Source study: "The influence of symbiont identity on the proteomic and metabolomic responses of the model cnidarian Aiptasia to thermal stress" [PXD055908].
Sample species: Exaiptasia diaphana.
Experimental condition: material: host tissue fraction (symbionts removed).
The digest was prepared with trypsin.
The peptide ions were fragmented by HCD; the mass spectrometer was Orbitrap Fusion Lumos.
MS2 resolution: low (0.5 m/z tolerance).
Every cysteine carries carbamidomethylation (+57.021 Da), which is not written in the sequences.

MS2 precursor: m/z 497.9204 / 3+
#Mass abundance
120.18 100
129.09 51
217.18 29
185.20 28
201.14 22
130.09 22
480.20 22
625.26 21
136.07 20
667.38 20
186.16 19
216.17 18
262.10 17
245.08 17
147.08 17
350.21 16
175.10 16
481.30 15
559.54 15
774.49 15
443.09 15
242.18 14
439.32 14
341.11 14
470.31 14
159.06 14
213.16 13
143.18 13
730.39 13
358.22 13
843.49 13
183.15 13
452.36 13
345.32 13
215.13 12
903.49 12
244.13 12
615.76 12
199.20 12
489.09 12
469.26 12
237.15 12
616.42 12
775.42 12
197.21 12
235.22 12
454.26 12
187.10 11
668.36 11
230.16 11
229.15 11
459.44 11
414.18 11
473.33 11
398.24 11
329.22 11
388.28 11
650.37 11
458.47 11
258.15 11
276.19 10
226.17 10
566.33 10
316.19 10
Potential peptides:
  FNVDIEWDKPTK [secure]
Elemental formula: C69H102N16O21; Precursor mass error: -0.8 ppm; Bonds covered: 7 of 11; Taxon: Exaiptasia diaphana; Measured neutral mass: 1490.739 Da
Fragment matches: 120.18 = F immonium, 129.09 = y1-H2O, 147.08 = y1, 159.06 = W immonium, 244.13 = b2-H2O, 245.08 = b2-NH3, 262.10 = b2, 345.32 = y3, 452.36 = y7²⁺, 473.33 = y4, 566.33 = y9²⁺, 615.76 = y10²⁺, 774.49 = y6, 903.49 = y7